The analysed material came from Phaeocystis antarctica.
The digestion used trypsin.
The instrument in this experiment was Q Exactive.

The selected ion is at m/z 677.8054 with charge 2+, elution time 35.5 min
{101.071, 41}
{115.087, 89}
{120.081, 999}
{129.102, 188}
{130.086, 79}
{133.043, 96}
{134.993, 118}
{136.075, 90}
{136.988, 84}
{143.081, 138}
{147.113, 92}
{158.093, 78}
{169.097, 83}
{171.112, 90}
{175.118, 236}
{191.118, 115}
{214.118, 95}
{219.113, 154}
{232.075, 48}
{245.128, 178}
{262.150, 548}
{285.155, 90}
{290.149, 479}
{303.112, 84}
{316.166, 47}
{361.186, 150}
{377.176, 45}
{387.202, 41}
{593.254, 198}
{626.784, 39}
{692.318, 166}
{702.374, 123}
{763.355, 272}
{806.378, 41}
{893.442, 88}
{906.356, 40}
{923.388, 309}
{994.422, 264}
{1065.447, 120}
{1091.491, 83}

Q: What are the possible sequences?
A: AAFAAC[Carbamidomethyl]AVTDDSR (prob. 99%)

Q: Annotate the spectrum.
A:
- 120.081: F immonium
- 262.150: y2
- 290.149: b3
- 923.388: y8
- 763.355: y7
- 994.422: y9
- 175.118: y1
- 593.254: y5
- 692.318: y6
- 219.113: internal AF
- 361.186: b4
- 143.081: b2
- 191.118: internal AF-CO
- 133.043: C(cam) immonium
- 171.112: internal AV
- 115.087: a2
- 303.112: internal AAC[Carbamidomethyl]
- 158.093: y1-NH3
- 232.075: internal AC[Carbamidomethyl]
- 377.176: y3
- 906.356: y8-NH3

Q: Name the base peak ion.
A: The peak at m/z 120.081 is F immonium: the immonium ion of phenylalanine.

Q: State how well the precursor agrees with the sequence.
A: The calculated value is m/z 677.8064, and the resulting error is -1.5 ppm.

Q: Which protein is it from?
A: CobW C-terminal domain-containing protein (PANT1444_LOCUS19898, A0A7S0NEY4), residues 187 to 199.

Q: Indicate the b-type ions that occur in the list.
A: b2, b3 and b4.